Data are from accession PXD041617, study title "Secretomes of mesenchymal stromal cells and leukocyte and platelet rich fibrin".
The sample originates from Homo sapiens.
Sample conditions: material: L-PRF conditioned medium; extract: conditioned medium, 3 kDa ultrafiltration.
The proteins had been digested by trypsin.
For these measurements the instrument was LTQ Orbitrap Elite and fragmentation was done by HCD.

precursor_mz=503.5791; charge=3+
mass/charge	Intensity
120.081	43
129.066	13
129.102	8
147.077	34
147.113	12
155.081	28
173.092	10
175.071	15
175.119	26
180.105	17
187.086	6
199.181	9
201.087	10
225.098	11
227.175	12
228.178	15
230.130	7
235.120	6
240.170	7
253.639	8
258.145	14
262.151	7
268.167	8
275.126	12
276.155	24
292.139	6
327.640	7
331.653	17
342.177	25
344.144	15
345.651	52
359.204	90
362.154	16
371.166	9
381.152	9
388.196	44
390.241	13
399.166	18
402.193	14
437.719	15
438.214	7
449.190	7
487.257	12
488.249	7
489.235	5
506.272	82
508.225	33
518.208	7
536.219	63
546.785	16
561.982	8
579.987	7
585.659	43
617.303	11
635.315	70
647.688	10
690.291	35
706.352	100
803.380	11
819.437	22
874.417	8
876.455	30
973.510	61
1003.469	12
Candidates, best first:
#1 SSSHHPGIAEFPSR, probability 99%
Modifications: none
Backbone bonds with an ion: 11 of 13
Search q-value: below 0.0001
Protein's organism: Homo sapiens
Observed mass: 1507.715 Da
Cleavage: one end was not made by the enzyme
Order not shown by the fragments: S3-H4
Labelled peaks: y6 (706.352), y3 (359.204), y4 (506.272), y5 (635.315), b5 (536.219), y9 (973.510), b7^2+ (345.651), F immonium (120.081), b7 (690.291), a2 (147.077), a5 (508.225), y8 (876.455), internal-PG (155.081), y1 (175.119), y3-NH3 (342.177), y7 (819.437), b4 (399.166), y3^2+ (180.105), internal-SHH (362.154), y10-H2O^2+ (546.785), internal-SHH-H2O (344.144), b2 (175.071), b8^2+ (402.193), y9^2+ (487.257), b10 (1003.469), internal-HH (275.126), b8 (803.380), y5-H2O (617.303), internal-SH (225.098), internal-AE-CO (173.092), internal-AE (201.087), a4 (371.166), b4-H2O (381.152), y4^2+ (253.639), internal-PGI (268.167), b9 (874.417), y2 (262.151), internal-SSHH (449.190), b5-H2O (518.208), internal-HP (235.120), internal-HPG (292.139)